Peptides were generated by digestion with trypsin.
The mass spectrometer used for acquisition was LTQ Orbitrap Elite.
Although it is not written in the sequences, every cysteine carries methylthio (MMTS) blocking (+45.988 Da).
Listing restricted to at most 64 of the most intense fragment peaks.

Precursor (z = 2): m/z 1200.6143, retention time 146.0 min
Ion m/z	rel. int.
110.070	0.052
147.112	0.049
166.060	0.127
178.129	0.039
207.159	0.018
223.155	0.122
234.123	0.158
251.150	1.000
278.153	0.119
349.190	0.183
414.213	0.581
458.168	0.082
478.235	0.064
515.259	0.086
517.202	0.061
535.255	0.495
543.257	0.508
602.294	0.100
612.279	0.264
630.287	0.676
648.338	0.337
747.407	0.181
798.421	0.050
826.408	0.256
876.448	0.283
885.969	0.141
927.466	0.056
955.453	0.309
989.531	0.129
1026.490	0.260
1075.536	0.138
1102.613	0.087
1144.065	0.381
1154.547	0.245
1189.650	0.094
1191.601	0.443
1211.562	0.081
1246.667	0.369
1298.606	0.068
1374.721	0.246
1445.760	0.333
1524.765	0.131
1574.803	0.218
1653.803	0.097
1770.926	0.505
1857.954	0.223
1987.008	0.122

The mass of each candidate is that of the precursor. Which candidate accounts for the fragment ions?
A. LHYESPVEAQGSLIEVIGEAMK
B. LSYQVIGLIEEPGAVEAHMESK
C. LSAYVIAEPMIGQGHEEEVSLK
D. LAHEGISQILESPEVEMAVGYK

Chosen: A (LHYESPVEAQGSLIEVIGEAMK). Totals of matched b and y ions: 33 for A, 2 for B, 3 for C and 2 for D.

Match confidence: 0.99
Peak assignments:
- y1, 147.11
- y2, 278.15
- y3, 349.19
- y4, 478.24
- y5, 535.26
- y6, 648.34
- y7, 747.41
- y8, 876.45
- y9, 989.53
- y10, 1102.61
- y11, 1189.65
- y12, 1246.67
- y13, 1374.72
- y14, 1445.76
- y15, 1574.80
- y17, 1770.93
- y17^2, 885.97
- y18, 1857.95
- y19, 1987.01
- y20^2, 1075.54
- y21^2, 1144.07
- b2, 251.15
- b3, 414.21
- b4, 543.26
- b5, 630.29
- b7, 826.41
- b8, 955.45
- b9, 1026.49
- b10, 1154.55
- b11, 1211.56
- b12, 1298.61
- b14, 1524.77
- b15, 1653.80
- b5-18, 612.28
- a2, 223.16
- a4, 515.26
- a5, 602.29
- prec-18^2, 1191.60
- internal HYES, 517.20
- Imm-H, 110.07